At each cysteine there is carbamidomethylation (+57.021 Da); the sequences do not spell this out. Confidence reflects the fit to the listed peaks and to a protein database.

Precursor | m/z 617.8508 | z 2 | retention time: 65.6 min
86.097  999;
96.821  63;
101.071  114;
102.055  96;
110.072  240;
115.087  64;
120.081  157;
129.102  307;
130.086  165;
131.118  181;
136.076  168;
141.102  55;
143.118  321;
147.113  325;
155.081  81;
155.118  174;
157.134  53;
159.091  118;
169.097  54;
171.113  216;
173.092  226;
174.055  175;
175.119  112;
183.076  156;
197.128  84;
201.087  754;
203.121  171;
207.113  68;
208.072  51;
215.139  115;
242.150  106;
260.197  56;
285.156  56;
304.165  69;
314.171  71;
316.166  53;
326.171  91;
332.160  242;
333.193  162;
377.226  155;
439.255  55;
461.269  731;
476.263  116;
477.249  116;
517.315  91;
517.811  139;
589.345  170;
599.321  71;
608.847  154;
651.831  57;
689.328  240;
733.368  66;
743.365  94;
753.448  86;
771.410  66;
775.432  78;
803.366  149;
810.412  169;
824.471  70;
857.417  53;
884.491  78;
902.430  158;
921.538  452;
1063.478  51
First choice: EALPAHVAIWK (0.99)
PTMs: none | Molecular formula: C59H91N15O14 | Error: +0.0 ppm | Matched intensity: 64% | From protein: Tryptophan biosynthesis protein TrpCF (trpC, Q8X7B7) | Residues the ladder does not order: E1-A2, H6-V7, A8-I9
Identified fragments:
86.097  999 Imm-L/I;
96.821  63 ?;
101.071  114 ?;
102.055  96 a1+;
110.072  240 Imm-H;
115.087  64 ?;
120.081  157 ?;
129.102  307 y1-H2O+;
130.086  165 y1-NH3+;
131.118  181 ?;
136.076  168 ?;
141.102  55 internal PA-CO;
143.118  321 internal VA-CO;
147.113  325 y1+;
155.081  81 ?;
155.118  174 ?;
157.134  53 ?;
159.091  118 Imm-W;
169.097  54 internal PA;
171.113  216 internal VA;
173.092  226 a2+;
174.055  175 ?;
175.119  112 ?;
183.076  156 b2-H2O+;
197.128  84 ?;
201.087  754 b2+;
203.121  171 ?;
207.113  68 ?;
208.072  51 ?;
215.139  115 ?;
242.150  106 ?;
260.197  56 ?;
285.156  56 ?;
304.165  69 ?;
314.171  71 b3+;
316.166  53 y2-NH3+;
326.171  91 ?;
332.160  242 ?;
333.193  162 y2+;
377.226  155 y6++;
439.255  55 ?;
461.269  731 y8++;
476.263  116 internal PAHVA;
477.249  116 ?;
517.315  91 y4+;
517.811  139 y9++;
589.345  170 internal PAHVAI;
599.321  71 ?;
608.847  154 p-H2O++;
651.831  57 ?;
689.328  240 ?;
733.368  66 ?;
743.365  94 ?;
753.448  86 y6+;
771.410  66 b8-H2O+;
775.432  78 ?;
803.366  149 ?;
810.412  169 ?;
824.471  70 y7+;
857.417  53 ?;
884.491  78 b9-H2O+;
902.430  158 ?;
921.538  452 y8+;
1063.478  51 ?

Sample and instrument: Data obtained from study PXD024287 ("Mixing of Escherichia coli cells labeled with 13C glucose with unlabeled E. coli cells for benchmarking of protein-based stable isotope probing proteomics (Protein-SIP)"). Source organism: Escherichia coli. The sample: strain: K-12; material: cell pellet; medium: M9 minimal medium with glucose. Proteolysis: trypsin. Fragment spectra were generated by HCD and measured on Q Exactive Plus.